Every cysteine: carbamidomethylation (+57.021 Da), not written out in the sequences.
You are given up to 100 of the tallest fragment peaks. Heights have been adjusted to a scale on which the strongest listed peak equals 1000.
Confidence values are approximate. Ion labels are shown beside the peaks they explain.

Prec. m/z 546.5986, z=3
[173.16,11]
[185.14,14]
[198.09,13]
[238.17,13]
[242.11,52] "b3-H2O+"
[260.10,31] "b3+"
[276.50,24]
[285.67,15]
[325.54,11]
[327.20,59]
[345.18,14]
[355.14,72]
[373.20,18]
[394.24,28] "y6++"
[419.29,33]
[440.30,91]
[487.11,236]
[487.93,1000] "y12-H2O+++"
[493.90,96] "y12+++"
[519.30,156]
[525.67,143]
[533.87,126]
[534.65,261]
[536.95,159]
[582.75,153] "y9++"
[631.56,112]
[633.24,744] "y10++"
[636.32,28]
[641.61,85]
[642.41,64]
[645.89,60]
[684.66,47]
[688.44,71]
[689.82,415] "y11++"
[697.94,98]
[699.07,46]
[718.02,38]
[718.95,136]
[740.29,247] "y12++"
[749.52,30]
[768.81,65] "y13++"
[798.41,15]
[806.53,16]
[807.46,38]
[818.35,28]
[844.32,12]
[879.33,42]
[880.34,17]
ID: TGTITTFEHAHNM(+15.99)R(+6.02) [98%]
Modifications: oxidation on M13 and a heavy SILAC label on R14; Formula: C62[13C]6H106N22O23S; Calculated mass: 1636.7723 Da; Precursor mass error: +1.0 ppm; Intensity explained: 54%; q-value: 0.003; From protein: Elongation factor 2 (EEF2, P13639); Organism: Homo sapiens; Neutral mass: 1636.774 Da; Order not fixed by the main ion series: T6-E8, H9-R14

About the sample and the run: The origin of the sample is Homo sapiens. Sample details: strain: 293T; material: cell lysate; extract: streptavidin affinity purification. The protease here was trypsin. The peptides were measured on LTQ Orbitrap Velos. MS2 resolution: low (0.5 m/z tolerance).